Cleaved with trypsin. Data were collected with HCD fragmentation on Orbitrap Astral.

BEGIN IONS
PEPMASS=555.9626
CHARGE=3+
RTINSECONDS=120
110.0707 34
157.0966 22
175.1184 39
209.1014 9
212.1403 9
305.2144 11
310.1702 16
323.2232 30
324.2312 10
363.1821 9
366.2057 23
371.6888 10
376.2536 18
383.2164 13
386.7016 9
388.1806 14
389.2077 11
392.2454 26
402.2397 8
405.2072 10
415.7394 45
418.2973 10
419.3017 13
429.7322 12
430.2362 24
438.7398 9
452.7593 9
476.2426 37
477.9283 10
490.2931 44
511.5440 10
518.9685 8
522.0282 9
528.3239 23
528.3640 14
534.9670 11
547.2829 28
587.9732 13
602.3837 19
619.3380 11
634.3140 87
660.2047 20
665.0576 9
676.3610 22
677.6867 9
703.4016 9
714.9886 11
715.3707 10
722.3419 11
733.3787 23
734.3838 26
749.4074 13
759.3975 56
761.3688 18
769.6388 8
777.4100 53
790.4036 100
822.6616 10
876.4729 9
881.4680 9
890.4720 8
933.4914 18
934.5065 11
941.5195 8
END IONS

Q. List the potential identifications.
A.
  (tmtpro)-ANEGTVGVSAATER (confidence 0.99)

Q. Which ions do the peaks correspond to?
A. 790.4036 y8, 634.3140 y6, 759.3975 b5-H2O, 777.4100 b5, 490.2931 b2, 175.1184 y1, 476.2426 y4, 547.2829 y5, 733.3787 y7, 676.3610 b4, 157.0966 VG internal, 376.2536 b1, 933.4914 b7, 388.1806 y3-NH3, 749.4074 a5, 619.3380 b3, 305.2144 intact tag, 715.3707 y7-H2O, 405.2072 y3, 876.4729 b6, 386.7016 y8-H2O 2+

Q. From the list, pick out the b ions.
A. b1, b2, b3, b4, b5, b6 and b7.

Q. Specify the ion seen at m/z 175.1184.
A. At m/z 175.1184 the ion is y1, which denotes the last residue (R), charge 1+.

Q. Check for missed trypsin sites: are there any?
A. Zero missed sites.

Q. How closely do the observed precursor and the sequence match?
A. The error is +0.3 ppm, given a calculated m/z of 555.9624.